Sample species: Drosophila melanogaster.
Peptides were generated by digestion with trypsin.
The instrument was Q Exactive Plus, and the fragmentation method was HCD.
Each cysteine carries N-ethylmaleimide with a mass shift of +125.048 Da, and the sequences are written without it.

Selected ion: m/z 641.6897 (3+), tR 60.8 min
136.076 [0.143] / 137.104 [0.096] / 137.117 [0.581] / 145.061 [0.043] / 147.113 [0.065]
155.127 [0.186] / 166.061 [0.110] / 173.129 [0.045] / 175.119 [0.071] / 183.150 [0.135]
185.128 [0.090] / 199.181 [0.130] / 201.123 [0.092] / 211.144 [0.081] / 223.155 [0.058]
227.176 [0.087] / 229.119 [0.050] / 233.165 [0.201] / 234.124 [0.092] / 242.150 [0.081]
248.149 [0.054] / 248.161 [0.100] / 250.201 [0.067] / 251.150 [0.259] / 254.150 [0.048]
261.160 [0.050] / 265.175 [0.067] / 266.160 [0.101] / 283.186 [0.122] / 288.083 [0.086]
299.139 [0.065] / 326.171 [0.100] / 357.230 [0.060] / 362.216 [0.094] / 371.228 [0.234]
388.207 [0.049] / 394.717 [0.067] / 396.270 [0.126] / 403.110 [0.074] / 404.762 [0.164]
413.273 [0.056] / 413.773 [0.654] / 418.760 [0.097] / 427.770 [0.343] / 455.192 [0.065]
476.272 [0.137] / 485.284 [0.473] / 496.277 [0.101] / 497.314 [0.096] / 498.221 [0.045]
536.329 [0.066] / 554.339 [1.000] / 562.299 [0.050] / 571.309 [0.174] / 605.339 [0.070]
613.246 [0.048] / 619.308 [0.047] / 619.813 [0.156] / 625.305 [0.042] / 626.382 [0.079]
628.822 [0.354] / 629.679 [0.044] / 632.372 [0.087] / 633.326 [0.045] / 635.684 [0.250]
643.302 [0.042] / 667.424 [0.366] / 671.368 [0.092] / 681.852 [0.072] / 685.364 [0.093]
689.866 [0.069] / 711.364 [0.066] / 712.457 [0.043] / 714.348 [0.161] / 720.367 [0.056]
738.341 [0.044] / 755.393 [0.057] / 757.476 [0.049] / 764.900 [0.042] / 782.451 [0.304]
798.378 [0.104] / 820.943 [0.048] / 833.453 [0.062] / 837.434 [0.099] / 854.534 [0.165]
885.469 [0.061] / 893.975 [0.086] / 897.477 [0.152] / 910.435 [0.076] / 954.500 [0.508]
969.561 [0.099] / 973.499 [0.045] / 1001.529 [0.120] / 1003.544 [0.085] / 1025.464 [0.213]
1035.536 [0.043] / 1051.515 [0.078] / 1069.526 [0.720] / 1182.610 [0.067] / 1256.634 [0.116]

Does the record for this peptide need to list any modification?
Yes, this peptide has a heavy SILAC label on K1, a heavy SILAC label on K3 and a heavy SILAC label on K17.

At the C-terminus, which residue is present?
Lysine (K)

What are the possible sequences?
K[Label:13C(6)15N(2)]IK[Label:13C(6)15N(2)]EEPLDGDDIGTLQK[Label:13C(6)15N(2)]
P(correct): 99%

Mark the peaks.
ion	m/z
y1	155.13
y2	283.19
y3	396.27
y4	497.31
y5	554.34
y6	667.42
y7	782.45
y8	897.48
y9	954.50
y10	1069.53
y11	1182.61
y15^2+	837.43
y16^2+	893.98
b2	250.20
b6^2+	371.23
b7	854.53
b7^2+	427.77
b8	969.56
b8^2+	485.28
b10^2+	571.31
b11	1256.63
b11^2+	628.82
b12^2+	685.36
b15^2+	820.94
y1-H2O	137.12
y2-H2O	265.18
y2-NH3	266.16
y5-H2O	536.33
y10-H2O	1051.52
y16-NH3^2+	885.47
b5-H2O	626.38
b7-H2O^2+	418.76
b10-H2O^2+	562.30
b11-H2O^2+	619.81
b14-H2O^2+	755.39
p-H2O^3+	635.68
int. PL-CO	183.15
int. LD-CO	201.12
int. PL	211.14
int. LD	229.12
int. LQ	242.15
int. DGD	288.08
int. PLD	326.17
int. DGDD	403.11
int. PLDGD	498.22
int. PLDGDD	613.25